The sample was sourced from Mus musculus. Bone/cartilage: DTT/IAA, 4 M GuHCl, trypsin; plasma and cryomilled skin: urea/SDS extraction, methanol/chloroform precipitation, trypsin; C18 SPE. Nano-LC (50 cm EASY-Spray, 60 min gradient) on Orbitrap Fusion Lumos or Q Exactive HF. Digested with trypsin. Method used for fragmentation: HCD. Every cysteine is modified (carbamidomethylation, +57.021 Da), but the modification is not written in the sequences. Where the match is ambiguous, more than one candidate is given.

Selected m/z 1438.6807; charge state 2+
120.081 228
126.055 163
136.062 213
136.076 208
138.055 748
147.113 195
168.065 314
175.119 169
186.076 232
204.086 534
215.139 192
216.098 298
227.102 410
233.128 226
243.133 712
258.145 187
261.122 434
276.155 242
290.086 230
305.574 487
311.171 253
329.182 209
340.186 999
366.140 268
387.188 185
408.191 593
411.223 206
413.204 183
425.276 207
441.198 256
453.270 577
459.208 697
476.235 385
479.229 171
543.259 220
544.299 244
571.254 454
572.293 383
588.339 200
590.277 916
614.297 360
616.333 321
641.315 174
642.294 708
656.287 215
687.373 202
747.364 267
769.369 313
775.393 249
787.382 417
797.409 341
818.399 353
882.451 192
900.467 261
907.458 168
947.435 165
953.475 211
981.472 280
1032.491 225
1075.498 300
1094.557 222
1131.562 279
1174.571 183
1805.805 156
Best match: LETDISQIQGEMEDIVQEAR[+0.9840]NAEEK
Chance of being right: 0.90
Runners-up: none
PTMs: citrullination on R20
Chemical formula: C118H194N32O49S
Monoisotopic mass: 2875.3393 Da
Matched intensity: 37%
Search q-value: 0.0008
Interpreted peaks: y1 at 147.113 | a2 at 215.139 | b2 at 243.133 | y2-18 at 258.145 | y2 at 276.155 | int(ISQ-18) at 311.171 | int(ISQ) at 329.182 | y3-18 at 387.188 | b4-18 at 441.198 | b4 at 459.208 | y4 at 476.235 | a5 at 544.299 | b5 at 572.293 | y5 at 590.277 | b6-18 at 641.315 | y6 at 747.364 | b7-18 at 769.369 | b7 at 787.382 | y7 at 818.399 | b8-18 at 882.451 | b8 at 900.467 | y8 at 947.435 | y9 at 1075.498 | y10 at 1174.571